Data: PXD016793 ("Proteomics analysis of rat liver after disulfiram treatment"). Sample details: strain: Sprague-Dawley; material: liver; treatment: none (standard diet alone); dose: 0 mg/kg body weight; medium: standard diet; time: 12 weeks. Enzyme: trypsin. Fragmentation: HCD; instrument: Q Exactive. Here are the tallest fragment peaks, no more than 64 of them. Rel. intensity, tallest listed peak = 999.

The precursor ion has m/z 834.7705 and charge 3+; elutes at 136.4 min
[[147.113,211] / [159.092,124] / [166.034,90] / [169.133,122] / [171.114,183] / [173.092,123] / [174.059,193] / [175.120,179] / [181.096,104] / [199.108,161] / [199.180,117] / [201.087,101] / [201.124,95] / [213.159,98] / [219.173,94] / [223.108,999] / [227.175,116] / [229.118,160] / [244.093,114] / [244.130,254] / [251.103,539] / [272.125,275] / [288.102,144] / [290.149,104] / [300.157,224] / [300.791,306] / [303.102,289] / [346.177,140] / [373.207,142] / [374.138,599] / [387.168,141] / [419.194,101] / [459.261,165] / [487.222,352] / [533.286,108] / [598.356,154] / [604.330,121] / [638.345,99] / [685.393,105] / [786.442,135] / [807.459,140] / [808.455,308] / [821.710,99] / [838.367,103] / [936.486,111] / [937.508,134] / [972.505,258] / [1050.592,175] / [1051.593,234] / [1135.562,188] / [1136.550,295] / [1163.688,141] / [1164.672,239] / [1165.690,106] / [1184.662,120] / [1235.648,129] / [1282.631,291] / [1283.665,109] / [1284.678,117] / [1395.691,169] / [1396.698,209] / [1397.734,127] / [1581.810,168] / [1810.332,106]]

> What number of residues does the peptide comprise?
Residue count: 21.

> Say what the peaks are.
147.113 is y1, 373.207 is y3, 598.356 is y5, 685.393 is y6, 786.442 is y7, 972.505 is y8, 1135.562 is y9, 1282.631 is y10, 1581.810 is y13, 251.103 is b2, 346.177 is b3-H2O, 223.108 is a2, 300.157 is internal DAL, 459.261 is internal LPTF, 159.092 is Imm-W

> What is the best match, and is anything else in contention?
SYLPTFLVDALFYWTSPKPEK
Est. probability: 99%
Next best: none found